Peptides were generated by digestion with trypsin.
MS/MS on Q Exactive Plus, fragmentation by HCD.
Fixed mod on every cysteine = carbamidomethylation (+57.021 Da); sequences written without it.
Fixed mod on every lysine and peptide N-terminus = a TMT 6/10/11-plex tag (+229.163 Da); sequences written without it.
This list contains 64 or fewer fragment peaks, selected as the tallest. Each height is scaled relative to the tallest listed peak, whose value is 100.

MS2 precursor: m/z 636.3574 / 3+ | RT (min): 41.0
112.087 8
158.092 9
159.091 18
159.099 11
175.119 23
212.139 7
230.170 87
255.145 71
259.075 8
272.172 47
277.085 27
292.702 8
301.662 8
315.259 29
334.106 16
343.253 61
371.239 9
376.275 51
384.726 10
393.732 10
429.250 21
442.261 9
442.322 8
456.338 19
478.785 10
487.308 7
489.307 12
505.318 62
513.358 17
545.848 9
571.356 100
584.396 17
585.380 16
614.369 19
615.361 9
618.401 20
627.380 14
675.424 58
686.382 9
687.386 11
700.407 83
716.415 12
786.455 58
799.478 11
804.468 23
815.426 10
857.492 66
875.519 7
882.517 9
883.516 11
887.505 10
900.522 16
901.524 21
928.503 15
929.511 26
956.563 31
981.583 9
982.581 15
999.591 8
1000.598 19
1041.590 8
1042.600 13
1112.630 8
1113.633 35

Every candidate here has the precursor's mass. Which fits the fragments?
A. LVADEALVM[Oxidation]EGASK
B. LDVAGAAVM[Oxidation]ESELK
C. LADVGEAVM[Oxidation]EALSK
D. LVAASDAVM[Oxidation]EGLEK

Candidate D, LVAASDAVM[Oxidation]EGLEK. A count of matched b and y ions gives 4 for A, 3 for B, 2 for C and 12 for D.

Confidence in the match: 99%
Fragment ions: 230.170 [tag ion], 857.492 [b(7)], 505.318 [y(2)], 343.253 [b(1)], 675.424 [y(4)], 786.455 [b(6)], 376.275 [y(1)], 956.563 [b(8)], 315.259 [a(1)], 804.468 [y(5)], 618.401 [y(3)], 584.396 [b(4)], 513.358 [b(3)], 334.106 [internal M[Oxidation]EG], 393.732 [y(5)-H2O 2+], 887.505 [y(6)-CH4SO], 442.322 [b(2)], 487.308 [y(2)-H2O]